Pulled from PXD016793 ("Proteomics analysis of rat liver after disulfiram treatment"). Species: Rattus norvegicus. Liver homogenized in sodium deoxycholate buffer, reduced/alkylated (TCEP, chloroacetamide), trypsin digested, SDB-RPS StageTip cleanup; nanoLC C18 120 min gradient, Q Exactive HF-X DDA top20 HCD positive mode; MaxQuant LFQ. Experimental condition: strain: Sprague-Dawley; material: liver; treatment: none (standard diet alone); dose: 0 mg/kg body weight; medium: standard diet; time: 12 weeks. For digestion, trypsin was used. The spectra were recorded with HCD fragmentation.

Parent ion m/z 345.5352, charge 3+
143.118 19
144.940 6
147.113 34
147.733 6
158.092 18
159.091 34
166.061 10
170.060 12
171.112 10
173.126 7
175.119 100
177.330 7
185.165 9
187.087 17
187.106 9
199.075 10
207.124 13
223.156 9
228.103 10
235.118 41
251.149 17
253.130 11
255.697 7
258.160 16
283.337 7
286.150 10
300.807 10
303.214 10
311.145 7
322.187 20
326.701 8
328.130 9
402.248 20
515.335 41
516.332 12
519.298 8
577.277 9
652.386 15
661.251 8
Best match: VWPHLVQR [almost certain]
Precursor mass error: +1.6 ppm
Explained intensity: 55%
Bond coverage: 5 of 7
From protein: FAD-dependent oxidoreductase domain-containing protein 1 (Foxred1, A6JYJ8)
Position in protein: 388-395
Order taken from the database: V1-W2, V6-Q7
Peak assignments:
158.092: y1-17
159.091: immonium W
175.119: y1
207.124: internal PH-28
223.156: internal HL-28
235.118: internal PH
251.149: internal HL
258.160: a2
286.150: b2
326.701: y5^2+
402.248: y3
515.335: y4
652.386: y5